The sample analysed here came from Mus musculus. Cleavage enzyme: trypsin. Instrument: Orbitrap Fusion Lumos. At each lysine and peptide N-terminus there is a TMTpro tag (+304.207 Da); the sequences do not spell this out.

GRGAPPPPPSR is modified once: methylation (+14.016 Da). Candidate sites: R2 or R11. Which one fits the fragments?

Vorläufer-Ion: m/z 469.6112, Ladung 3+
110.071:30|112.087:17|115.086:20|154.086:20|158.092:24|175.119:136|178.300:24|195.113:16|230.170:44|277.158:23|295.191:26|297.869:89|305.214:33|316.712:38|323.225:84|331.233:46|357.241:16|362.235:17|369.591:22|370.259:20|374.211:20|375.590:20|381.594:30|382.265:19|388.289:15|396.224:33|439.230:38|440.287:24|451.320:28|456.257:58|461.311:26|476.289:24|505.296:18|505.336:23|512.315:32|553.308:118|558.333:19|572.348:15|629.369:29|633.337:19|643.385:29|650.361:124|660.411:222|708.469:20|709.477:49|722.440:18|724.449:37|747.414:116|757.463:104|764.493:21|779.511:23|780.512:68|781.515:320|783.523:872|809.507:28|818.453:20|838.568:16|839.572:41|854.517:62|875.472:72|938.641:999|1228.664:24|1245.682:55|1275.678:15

A fit to y_1 at 175.119, y_6 at 650.361 and b_4 at 660.411 is obtained with R2 and not with R11. The modification lies on R2, hence GR(me)GAPPPPPSR.

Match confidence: probable, 90%
What each peak is: 175.119 -> y_1, 456.257 -> y_4, 553.308 -> y_5, 277.158 -> y_5²⁺, 650.361 -> y_6, 747.414 -> y_7, 374.211 -> y_7²⁺, 818.453 -> y_8, 875.472 -> y_9, 362.235 -> b_1, 295.191 -> b_3²⁺, 660.411 -> b_4, 757.463 -> b_5, 854.517 -> b_6, 476.289 -> b_7²⁺, 158.092 -> y_1-NH3, 439.230 -> y_4-NH3, 633.337 -> y_6-NH3, 572.348 -> b_3-NH3, 643.385 -> b_4-NH3, 112.087 -> immonium R-NH3, 305.214 -> whole tag